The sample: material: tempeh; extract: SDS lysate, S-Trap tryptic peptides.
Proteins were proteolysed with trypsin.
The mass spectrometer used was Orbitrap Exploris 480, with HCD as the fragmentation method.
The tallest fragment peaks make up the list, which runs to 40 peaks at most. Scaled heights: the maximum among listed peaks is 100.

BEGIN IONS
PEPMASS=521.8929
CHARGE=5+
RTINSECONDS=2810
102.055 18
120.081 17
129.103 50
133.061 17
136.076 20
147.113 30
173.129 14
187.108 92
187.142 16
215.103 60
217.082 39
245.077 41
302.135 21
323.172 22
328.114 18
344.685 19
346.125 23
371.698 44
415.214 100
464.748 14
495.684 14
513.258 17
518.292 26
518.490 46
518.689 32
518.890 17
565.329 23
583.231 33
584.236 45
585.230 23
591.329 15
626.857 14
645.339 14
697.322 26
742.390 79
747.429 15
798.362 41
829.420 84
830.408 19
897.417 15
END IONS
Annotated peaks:
mz,ion
344.685,y(6)++
626.857,y(12)++
747.429,y(14)++ +IQ
565.329,y(16)+++ +TV
518.292,parent-H2O^5
518.490,parent-NH3^5
518.689,parent-NH3^5 isotope
518.890,parent-NH3^5 2nd isotope
Proposed peptide: DQDKKPSITVIQGPKPGKPTDLSR
How sure: 60%